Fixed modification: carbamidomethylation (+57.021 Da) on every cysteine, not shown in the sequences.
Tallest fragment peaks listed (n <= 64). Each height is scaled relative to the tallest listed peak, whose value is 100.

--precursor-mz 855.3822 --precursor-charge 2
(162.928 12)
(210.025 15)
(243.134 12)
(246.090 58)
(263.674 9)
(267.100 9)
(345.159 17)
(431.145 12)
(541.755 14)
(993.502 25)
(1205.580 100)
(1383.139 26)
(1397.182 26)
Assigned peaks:
993.502  y8
1205.580  y10 +PD
246.090  b2 +MN
345.159  b3 +V
243.134  EL internal
Proposed sequence: MNVCPDVNYEELAR, probability 0.90
Molecular formula: C71H112N20O25S2
Calculated mass: 1708.7549 Da
Explained intensity: 63%
Precursor neutral mass: 1708.750 Da
Order not shown by the fragments: M1-N2, P5-D6, V7-R14

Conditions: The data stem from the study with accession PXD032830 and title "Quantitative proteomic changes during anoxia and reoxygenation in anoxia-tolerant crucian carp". Sample details: organism: Carassius carassius. Protein digestion was performed with trypsin. For these measurements the instrument was Q Exactive.